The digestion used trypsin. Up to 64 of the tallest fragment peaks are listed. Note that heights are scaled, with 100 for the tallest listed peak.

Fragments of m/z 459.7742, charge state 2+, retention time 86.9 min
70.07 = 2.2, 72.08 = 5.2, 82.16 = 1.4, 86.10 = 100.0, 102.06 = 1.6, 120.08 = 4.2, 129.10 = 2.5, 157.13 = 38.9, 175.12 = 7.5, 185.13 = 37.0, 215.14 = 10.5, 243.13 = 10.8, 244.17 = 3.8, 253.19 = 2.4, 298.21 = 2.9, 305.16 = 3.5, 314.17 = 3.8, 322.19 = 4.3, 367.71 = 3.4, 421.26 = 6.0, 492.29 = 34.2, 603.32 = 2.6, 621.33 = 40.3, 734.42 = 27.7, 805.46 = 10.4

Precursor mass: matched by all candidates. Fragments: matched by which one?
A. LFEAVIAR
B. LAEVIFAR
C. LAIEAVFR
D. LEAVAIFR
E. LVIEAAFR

Candidate C, LAIEAVFR.

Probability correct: 0.99
Annotation:
86.10: imm(L/I)
621.33: y5+
157.13: a2+
185.13: b2+
492.29: y4+
734.42: y6+
243.13: int. IE
215.14: int. IE-CO
805.46: y7+
175.12: y1+
421.26: y3+
72.08: imm(V)
322.19: y2+
120.08: imm(F)
314.17: int. AIE
305.16: y2-NH3+
367.71: y6++
298.21: b3+
603.32: y5-H2O+
102.06: imm(E)